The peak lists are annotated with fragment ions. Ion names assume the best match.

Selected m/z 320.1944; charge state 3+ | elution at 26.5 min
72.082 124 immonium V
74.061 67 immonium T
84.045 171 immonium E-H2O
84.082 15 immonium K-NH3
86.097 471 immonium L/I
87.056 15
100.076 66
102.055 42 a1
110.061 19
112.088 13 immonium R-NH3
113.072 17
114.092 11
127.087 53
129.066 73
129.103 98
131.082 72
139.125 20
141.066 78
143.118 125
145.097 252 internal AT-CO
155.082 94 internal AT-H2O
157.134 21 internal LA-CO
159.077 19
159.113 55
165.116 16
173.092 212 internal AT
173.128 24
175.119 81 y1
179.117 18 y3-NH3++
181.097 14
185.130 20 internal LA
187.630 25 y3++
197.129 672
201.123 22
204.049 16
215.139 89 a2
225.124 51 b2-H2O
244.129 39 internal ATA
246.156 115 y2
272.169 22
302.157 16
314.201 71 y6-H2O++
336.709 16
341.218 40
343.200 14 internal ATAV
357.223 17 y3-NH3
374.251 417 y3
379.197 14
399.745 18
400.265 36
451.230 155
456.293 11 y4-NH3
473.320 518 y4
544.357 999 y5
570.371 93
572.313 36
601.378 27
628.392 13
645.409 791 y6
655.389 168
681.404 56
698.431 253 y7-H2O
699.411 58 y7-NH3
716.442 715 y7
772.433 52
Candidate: ELATAVKAR, firm, 99%
Modifications: none | Monoisotopic mass: 957.5607 Da | Share of listed intensity explained: 72% | Bonds covered: 7 of 8 | Organism: Homo sapiens | Observed mass: 957.561 Da | Residues whose order the peaks leave open: E1-L2

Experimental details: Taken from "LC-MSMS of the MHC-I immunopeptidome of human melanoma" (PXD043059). The material is from Homo sapiens. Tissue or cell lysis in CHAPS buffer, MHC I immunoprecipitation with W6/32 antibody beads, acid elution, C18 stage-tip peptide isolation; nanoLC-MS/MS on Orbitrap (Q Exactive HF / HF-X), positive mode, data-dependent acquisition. Conditions of this sample: extract: MHC class I immunoprecipitated peptides. No protease was added before measurement.